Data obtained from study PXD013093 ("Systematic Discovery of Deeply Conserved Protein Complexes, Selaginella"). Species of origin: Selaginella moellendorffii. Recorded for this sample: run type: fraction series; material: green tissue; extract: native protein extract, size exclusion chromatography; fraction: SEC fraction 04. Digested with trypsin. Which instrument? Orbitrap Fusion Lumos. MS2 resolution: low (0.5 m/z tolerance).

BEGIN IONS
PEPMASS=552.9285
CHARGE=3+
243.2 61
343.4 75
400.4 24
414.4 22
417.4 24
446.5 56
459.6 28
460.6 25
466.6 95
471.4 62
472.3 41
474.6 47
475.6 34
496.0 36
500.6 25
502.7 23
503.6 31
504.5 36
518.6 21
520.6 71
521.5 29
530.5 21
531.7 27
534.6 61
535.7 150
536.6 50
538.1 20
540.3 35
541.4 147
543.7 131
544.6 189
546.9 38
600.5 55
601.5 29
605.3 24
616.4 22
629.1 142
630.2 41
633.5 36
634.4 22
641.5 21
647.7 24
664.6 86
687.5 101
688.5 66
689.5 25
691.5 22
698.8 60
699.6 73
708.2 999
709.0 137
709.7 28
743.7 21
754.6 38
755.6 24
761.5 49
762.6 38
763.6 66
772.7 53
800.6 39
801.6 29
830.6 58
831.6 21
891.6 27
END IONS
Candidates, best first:
#1 LESAGEAPLHSDSTDK - 99%
Elemental formula: C68H109N19O29
Monoisotopic mass: 1655.7639 Da
Precursor mass error: -0.1 ppm
Intensity explained: 36%
Bond coverage: 4 of 15
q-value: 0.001
Residues whose order the peaks leave open: L1-E2, G5-E6, A7-K16
Fragment annotation:
535.7,y10 2+
629.1,y12 2+
664.6,y13 2+
708.2,y14 2+
243.2,b2
466.6,y14-H2O 3+ or y14-NH3 3+